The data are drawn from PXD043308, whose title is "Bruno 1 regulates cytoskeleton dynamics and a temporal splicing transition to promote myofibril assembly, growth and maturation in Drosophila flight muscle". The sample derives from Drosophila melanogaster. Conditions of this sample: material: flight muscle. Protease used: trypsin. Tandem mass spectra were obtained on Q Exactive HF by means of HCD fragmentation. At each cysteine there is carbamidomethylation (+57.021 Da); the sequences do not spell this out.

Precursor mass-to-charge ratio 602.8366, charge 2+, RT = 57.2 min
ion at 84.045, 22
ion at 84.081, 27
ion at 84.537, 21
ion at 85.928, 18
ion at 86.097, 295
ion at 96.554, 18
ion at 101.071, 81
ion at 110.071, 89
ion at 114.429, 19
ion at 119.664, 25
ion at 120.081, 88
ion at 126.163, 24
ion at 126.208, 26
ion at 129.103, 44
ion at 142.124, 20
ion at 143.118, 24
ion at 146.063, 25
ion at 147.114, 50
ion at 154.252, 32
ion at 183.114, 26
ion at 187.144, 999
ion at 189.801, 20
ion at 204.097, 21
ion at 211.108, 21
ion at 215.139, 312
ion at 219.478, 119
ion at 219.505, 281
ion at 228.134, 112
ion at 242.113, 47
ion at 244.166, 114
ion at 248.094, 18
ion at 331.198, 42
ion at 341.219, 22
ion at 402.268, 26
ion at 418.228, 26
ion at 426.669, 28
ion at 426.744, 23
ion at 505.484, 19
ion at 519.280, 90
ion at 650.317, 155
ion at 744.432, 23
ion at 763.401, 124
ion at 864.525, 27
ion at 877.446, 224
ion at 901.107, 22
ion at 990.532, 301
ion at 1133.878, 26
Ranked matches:
* TILNLMTSSPK (high)
PTMs: none; Theoretical neutral mass: 1203.6533 Da; Intensity explained: 70%; Backbone bonds with an ion: 9 of 10; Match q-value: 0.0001; Neutral mass: 1203.659 Da
Ion assignments: 84.081 -> imm K-NH3 | 86.097 -> imm L/I | 129.103 -> y1-H2O+ | 147.114 -> y1+ | 187.144 -> a2+ | 215.139 -> b2+ | 228.134 -> int. LN | 244.166 -> y2+ | 331.198 -> y3+ | 341.219 -> int. ILN | 418.228 -> y4+ | 519.280 -> y5+ | 650.317 -> y6+ | 763.401 -> y7+ | 877.446 -> y8+ | 990.532 -> y9+